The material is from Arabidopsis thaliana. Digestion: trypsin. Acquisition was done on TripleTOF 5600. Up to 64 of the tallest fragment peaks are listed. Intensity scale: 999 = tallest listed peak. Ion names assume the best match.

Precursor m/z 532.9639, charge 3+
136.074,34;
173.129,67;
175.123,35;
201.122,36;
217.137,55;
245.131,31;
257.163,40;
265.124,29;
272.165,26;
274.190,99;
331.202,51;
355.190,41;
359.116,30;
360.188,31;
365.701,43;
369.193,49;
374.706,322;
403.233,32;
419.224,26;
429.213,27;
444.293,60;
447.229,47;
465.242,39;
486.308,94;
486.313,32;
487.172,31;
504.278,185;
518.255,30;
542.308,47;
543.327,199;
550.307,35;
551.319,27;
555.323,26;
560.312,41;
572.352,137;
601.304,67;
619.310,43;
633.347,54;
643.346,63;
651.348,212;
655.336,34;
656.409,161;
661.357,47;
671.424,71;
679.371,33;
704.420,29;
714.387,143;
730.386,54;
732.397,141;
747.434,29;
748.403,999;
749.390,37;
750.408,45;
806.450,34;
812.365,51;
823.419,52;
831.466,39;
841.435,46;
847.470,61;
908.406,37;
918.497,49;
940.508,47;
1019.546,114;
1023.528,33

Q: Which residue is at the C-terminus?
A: Arginine, written R.

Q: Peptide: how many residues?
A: Length: 14 residues.

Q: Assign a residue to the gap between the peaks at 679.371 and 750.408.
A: That is a gap of 71.037, so it matches alanine (A) (residue mass 71.037).

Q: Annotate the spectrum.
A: y1+ +R = 175.12 | y2+ +V = 274.19 | y3+ +E = 403.23 | y4+ +T = 504.28 | y5+ +F = 651.35 | y6+ +P = 748.40 | y6++ = 374.71 | y7+ +V = 847.47 | y8+ +A = 918.50 | y9+ +T = 1019.55 | b2+ +SL = 201.12 | b4+ +YT = 465.24 | b6+ +IT = 679.37 | b7+ +A = 750.41 | y2-NH3+ = 257.16 | y5-H2O+ = 633.35 | y6-H2O+ = 730.39 | y6-H2O++ = 365.70 | b4-H2O+ = 447.23 | b5-H2O+ = 560.31 | b6-H2O+ = 661.36 | b7-H2O+ = 732.40 | b8-H2O+ = 831.47 | a2+ = 173.13 | internal PF-CO = 217.14 | internal PF = 245.13 | immonium Y = 136.07

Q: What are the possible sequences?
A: {"SLYTITAVPFTEVR": "confident"}

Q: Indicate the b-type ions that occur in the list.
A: b2, b4, b6 and b7.

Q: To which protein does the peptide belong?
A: TBC1 domain family member 15 (At5g52580, F4KG91), residues 101 to 114; number of other genes with the same peptide: 2.

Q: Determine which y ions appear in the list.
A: y1, y2, y3, y4, y5, y6, y7, y8 and y9.

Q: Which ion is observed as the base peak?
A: The ion observed at m/z 748.403 is y6+. It represents the last 6 residues (PFTEVR), charge 1+.